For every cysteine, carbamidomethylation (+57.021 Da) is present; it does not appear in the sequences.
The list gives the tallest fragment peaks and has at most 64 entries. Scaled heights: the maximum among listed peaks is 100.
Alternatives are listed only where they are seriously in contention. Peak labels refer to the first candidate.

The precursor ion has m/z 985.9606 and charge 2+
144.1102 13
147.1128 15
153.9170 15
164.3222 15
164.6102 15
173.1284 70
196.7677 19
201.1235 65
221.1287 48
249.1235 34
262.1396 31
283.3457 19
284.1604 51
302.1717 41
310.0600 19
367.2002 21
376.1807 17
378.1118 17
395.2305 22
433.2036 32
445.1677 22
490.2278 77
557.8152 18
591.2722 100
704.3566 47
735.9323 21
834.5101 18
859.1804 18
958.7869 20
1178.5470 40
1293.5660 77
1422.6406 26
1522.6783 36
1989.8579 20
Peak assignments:
147.11  y1
262.14  y2
376.18  y3
433.20  y4
490.23  y5
591.27  y6
704.36  y7
1178.55  y11
1293.57  y12
1522.68  y14
201.12  b2
302.17  b3
284.16  b3-H2O
173.13  a2
221.13  TF-CO internal
249.12  TF internal
445.17  QDSN internal
Likeliest peptide: TVTFTQDSNCLLTGGNDK
Confidence: very strong, 99%
PTMs: only the fixed ones
Theoretical neutral mass: 1969.9051 Da
Precursor mass error: +0.8 ppm
Explained intensity: 72%
Bond coverage: 12 of 17
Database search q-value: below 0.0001
Precursor neutral mass: 1969.907 Da
Order taken from the database: T1-V2, T5-Q6, S8-L11

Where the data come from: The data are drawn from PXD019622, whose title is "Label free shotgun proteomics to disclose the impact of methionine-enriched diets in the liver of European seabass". Organism of origin: Dicentrarchus labrax. Sample conditions: material: liver; time: 85 days of feeding. The digesting enzyme was trypsin. The instrument was Q Exactive.